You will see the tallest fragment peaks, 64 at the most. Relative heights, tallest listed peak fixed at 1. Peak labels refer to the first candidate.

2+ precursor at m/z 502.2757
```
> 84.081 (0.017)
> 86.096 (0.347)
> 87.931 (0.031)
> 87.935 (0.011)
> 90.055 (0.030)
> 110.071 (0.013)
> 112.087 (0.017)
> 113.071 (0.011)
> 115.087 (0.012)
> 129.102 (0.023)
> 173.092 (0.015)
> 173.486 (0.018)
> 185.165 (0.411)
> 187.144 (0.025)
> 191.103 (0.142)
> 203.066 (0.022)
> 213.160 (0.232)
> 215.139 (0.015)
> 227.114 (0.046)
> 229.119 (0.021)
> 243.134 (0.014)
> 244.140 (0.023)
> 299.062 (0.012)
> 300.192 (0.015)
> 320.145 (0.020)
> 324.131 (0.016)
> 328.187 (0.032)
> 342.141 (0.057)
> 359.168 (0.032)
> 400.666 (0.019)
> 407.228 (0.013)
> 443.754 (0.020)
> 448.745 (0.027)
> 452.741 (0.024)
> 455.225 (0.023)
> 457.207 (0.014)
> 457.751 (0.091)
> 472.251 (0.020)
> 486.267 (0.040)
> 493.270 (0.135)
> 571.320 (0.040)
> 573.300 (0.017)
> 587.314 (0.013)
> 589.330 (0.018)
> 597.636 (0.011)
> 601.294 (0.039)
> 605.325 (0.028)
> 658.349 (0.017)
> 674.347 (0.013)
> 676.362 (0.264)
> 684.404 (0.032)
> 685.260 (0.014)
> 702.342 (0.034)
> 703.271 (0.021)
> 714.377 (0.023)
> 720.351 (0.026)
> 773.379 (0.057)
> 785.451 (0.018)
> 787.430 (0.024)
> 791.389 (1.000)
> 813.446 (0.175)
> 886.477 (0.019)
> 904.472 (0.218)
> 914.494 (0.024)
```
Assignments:
| m/z | ion |
|---|---|
| 90.055 | y1 |
| 191.103 | y2 |
| 320.145 | y3 |
| 589.330 | y5 |
| 676.362 | y6 |
| 791.389 | y7 |
| 904.472 | y8 |
| 452.741 | y8^2 |
| 213.160 | b2 |
| 328.187 | b3 |
| 571.320 | b5 |
| 684.404 | b6 |
| 813.446 | b7 |
| 407.228 | b7^2 |
| 914.494 | b8 |
| 457.751 | b8^2 |
| 173.092 | y2-H2O |
| 658.349 | y6-H2O |
| 773.379 | y7-H2O |
| 448.745 | b8-H2O^2 |
| 185.165 | a2 |
| 300.192 | a3 |
| 785.451 | a7 |
| 493.270 | parent-H2O^2 |
| 203.066 | int. DS |
| 215.139 | int. IE-CO |
| 229.119 | int. LD |
| 243.134 | int. IE |
| 244.140 | int. SR |
| 359.168 | int. DSR |
| 472.251 | int. LDSR |
| 486.267 | int. SRIE |
| 86.096 | immonium L/I |
| 112.087 | immonium R-NH3 |
Peptide: VLDSRIETA [very strong]
PTMs: none
Formula: C42H74N12O16
Calculated mass: 1002.5346 Da
Mass error: +2.3 ppm
Matched intensity: 85%
Cleavages seen: 8 of 8
Source protein: Biorientation of chromosomes in cell division protein 1-like 1 (BOD1L1, Q8NFC6)
Species: Homo sapiens

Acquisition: Source organism: Homo sapiens. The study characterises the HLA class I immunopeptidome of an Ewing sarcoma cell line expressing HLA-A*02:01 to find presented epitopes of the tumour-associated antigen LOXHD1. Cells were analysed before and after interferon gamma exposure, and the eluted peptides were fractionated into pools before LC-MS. Sample conditions: run type: fraction series; strain: SK-N-MC expressing HLA-A*02:01; material: cells; health: Ewing sarcoma; treatment: interferon gamma; dose: 100 IU/mL; time: 24 h; extract: HLA class I peptides (bb7.2 immunoprecipitation); fraction: 2. The peptides were analyzed without enzymatic digestion. The fragmentation method was HCD, and the measurements were made on Orbitrap Fusion.